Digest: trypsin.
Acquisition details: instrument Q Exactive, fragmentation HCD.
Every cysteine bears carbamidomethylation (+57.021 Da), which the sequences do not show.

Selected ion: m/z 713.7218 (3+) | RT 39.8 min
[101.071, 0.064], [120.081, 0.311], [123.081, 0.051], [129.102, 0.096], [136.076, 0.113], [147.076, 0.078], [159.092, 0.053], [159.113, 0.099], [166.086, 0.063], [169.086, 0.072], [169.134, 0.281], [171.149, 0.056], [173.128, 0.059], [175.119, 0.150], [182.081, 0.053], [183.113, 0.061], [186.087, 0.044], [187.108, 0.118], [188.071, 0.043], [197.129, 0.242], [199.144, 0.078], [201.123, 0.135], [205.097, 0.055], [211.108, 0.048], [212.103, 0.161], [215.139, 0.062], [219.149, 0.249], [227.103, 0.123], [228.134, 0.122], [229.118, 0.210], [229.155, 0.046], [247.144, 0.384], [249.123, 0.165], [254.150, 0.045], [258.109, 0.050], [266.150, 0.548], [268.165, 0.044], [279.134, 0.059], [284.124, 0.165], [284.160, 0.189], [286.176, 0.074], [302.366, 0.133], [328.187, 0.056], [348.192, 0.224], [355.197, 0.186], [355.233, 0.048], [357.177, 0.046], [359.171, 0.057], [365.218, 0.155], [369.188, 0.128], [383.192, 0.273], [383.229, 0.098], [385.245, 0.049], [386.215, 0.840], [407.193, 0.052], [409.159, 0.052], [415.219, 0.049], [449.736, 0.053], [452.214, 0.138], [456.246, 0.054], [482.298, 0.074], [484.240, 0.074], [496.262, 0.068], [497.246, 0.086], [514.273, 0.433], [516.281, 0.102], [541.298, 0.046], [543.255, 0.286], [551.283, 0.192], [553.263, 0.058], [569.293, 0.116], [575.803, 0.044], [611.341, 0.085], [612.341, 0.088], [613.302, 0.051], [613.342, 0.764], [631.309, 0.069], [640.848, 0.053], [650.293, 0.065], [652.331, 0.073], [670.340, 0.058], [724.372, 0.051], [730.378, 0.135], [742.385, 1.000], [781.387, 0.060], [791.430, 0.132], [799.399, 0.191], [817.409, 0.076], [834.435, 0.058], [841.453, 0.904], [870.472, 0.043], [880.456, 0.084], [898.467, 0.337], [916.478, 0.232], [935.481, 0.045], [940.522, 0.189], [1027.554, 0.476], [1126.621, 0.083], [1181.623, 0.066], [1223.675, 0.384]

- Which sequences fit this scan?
  VFTPEGVSVPVSVVEVQPNR, 0.99

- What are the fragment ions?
  742.385 is y6, 841.453 is y7, 386.215 is y3, 613.342 is y5, 266.150 is internal SVP-H2O, 1027.554 is y9, 514.273 is y4, 1223.675 is y11, 247.144 is b2, 898.467 is b9-H2O, 120.081 is Imm-F, 169.134 is internal VP-CO, 383.192 is internal PEGV, 219.149 is a2, 197.129 is internal VP, 916.478 is b9, 348.192 is b3, 229.118 is internal VE, 799.399 is b8-H2O, 940.522 is y8, 284.160 is internal SVP, 284.124 is internal PEG, 249.123 is internal FT, 212.103 is internal PN, 175.119 is y1, 730.378 is b7, 201.123 is internal VE-CO, 369.188 is y3-NH3, 227.103 is internal PE, 228.134 is internal VQ, 187.108 is internal VS, 569.293 is internal PEGVSV, 159.113 is internal VS-CO, 383.229 is internal VSVP, 612.341 is y11^2+, 497.246 is y4-NH3, 611.341 is internal PVSVVE, 1126.621 is y10, 199.144 is internal VV, 817.409 is b8, 286.176 is internal VSV, 482.298 is internal PVSVV, 631.309 is b6, 496.262 is y4-H2O, 1181.623 is b12-H2O, 101.071 is Imm-Q, 328.187 is internal VVE, 171.149 is internal VV-CO, 456.246 is internal VEVQ, 724.372 is y6-H2O, 613.302 is b6-H2O, 415.219 is internal SVVE, 385.245 is internal VSVV, 211.108 is internal VE-H2O, 357.177 is internal EVQ, 268.165 is internal VSV-H2O

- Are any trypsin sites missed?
  Zero.

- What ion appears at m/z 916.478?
  The annotation at m/z 916.478 is b9, which stands for the first 9 residues (VFTPEGVSV), charge 1+.